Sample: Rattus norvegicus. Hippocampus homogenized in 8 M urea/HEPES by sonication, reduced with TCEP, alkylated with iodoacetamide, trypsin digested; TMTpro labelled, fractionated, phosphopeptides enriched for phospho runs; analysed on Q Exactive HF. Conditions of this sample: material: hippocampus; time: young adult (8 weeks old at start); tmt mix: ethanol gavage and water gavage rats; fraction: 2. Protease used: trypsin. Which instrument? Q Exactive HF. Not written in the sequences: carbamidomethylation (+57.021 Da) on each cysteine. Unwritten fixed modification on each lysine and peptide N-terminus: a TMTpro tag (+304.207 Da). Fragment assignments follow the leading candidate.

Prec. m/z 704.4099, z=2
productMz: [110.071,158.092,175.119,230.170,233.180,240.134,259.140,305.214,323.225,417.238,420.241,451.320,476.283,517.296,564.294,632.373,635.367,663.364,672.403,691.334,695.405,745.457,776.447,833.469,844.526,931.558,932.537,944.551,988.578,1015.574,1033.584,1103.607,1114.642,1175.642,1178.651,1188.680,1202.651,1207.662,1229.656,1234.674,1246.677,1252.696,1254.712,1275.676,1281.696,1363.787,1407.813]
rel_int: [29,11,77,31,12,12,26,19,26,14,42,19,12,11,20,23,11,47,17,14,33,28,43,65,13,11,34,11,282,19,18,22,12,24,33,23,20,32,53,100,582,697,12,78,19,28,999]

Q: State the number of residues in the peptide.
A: 11 residues long.

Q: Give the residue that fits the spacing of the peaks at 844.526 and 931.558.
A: Between the peaks lies a gap of 87.032, matching serine (S), for which the residue mass is 87.032.

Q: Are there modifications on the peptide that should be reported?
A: No, there is none to report.

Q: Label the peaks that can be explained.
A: 1407.813 is precursor, 988.578 is y10, 175.119 is y1, 833.469 is b6, 663.364 is b4, 776.447 is b5, 420.241 is b1, 932.537 is b7, 695.405 is precursor-H2O²⁺, 745.457 is y7, 259.140 is y2-NH3, 632.373 is y6, 564.294 is b3, 305.214 is whole tag, 1015.574 is b8-H2O, 1033.584 is b8, 844.526 is y8, 1114.642 is b9-H2O, 476.283 is y4, 158.092 is y1-NH3, 635.367 is a4, 931.558 is y9

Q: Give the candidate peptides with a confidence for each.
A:
* DGSVLGVTVTR, 99%

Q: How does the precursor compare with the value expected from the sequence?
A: From the calculated m/z, 704.4100, an error of -0.1 ppm follows.

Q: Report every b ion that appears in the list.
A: b1, b3, b4, b5, b6, b7 and b8.

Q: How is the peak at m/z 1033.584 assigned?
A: The ion at m/z 1033.584 is b8, corresponding to the first 8 residues (DGSVLGVT), charge 1+.